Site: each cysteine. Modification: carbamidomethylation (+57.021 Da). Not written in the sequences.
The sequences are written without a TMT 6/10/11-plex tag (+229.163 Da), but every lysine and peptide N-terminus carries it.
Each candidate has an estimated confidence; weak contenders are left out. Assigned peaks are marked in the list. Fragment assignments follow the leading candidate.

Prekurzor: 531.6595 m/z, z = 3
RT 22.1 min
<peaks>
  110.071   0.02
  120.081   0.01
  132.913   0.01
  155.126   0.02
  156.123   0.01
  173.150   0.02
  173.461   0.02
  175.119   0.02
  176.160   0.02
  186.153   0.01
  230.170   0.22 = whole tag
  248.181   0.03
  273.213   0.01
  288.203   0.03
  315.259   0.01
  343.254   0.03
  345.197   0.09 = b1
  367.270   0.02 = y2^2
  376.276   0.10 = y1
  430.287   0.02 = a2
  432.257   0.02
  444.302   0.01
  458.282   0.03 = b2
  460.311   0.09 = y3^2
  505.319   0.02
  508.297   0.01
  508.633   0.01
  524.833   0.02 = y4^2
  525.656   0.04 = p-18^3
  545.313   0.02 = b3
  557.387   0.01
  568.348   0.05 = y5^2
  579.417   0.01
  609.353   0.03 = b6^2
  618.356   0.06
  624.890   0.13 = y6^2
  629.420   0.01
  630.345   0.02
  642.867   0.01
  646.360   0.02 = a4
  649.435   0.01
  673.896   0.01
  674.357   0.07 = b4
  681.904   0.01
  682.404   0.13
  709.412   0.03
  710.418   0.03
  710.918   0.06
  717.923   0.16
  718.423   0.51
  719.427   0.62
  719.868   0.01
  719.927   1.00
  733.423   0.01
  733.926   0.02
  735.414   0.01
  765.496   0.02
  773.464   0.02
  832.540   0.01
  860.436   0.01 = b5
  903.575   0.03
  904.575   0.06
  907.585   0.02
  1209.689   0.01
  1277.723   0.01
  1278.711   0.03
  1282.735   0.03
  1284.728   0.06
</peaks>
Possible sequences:
1) DLSEWKK - 0.99
Elemental formula: C65[13C]12H124N13[15N]3O19
Intensity explained: 22%
Bonds covered: 6 of 6
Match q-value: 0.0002
Protein match: Lysozyme-like protein 1 (LYZL1, Q6UWQ5)
Precursor neutral mass: 1591.957 Da
Stretches of unproven order: none

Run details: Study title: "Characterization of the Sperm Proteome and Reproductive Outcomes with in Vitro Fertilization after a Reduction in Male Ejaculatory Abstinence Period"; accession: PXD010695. The sample was sourced from Homo sapiens. Sample details: material: sperm from semen; clinical group: normal. Digestion of the proteins employed trypsin. Fragment spectra were generated by HCD and measured on Orbitrap Fusion.